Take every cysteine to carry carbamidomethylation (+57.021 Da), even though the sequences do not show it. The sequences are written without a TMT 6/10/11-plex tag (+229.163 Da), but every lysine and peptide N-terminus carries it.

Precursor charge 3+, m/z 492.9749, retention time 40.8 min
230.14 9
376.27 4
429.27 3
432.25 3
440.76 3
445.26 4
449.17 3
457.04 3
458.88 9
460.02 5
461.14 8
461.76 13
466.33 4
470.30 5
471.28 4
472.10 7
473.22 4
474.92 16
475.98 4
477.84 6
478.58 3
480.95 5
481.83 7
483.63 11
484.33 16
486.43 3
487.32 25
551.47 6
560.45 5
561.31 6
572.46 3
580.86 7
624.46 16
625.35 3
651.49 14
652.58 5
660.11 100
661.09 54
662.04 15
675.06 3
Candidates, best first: {"SQNKGQK": 0.90}
Chemical formula: C55[13C]12H116N15[15N]3O18
Theoretical neutral mass: 1475.9029 Da
Mass error: +0.0 ppm
Intensity explained: 8%
Bonds covered: 4 of 6
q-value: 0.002
Taxon: Homo sapiens
Observed mass: 1475.903 Da
Assignments: 376.27 y(1), 561.31 y(3), 580.86 y(6) 2+, 445.26 b(2), 458.88 b(4) 2+, 551.47 b(6) 2+

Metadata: Taxon: Homo sapiens. Enzyme: trypsin. The mass spectrometer used was Orbitrap Fusion, with CID as the fragmentation method. Fragments were measured at unit resolution, so match them within 0.5 m/z.